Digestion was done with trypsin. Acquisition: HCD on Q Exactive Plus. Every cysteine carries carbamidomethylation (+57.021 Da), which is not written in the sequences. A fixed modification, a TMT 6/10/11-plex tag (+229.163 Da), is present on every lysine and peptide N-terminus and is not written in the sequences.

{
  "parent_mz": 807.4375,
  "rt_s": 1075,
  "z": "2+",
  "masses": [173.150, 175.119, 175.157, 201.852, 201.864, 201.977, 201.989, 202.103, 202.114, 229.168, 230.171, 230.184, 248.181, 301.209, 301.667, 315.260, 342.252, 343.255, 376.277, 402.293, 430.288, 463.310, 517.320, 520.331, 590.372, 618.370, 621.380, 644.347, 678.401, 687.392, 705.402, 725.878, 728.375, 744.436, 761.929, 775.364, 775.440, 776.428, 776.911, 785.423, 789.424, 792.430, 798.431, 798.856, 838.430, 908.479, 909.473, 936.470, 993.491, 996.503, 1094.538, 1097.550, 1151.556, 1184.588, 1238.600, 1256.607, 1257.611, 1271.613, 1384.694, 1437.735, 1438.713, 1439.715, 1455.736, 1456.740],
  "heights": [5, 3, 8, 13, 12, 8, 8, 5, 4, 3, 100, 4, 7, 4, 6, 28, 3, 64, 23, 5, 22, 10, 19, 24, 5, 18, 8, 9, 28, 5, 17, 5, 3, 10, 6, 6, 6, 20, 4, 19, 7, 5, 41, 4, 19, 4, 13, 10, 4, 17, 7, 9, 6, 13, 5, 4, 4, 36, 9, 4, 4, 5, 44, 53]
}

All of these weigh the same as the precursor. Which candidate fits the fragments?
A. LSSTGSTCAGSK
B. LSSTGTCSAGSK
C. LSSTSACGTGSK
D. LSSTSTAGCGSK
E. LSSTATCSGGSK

Answer: C, LSSTSACGTGSK.

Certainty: probable
Labelled peaks: 230.17 is whole tag | 343.26 is b1 | 798.43 is p-H2O++ | 1271.61 is y11 | 315.26 is a1 | 678.40 is y5 | 520.33 is y3 | 376.28 is y1 | 430.29 is b2 | 517.32 is b3 | 838.43 is y6 | 618.37 is b4 | 996.50 is y8 | 705.40 is b5 | 909.47 is y7 | 1184.59 is y10 | 463.31 is y2 | 936.47 is b7 | 1097.55 is y9 | 621.38 is y4 | 1094.54 is b9 | 1151.56 is b10 | 590.37 is a4 | 1238.60 is b11 | 402.29 is a2 | 687.39 is b5-H2O | 908.48 is a7 | 993.49 is b8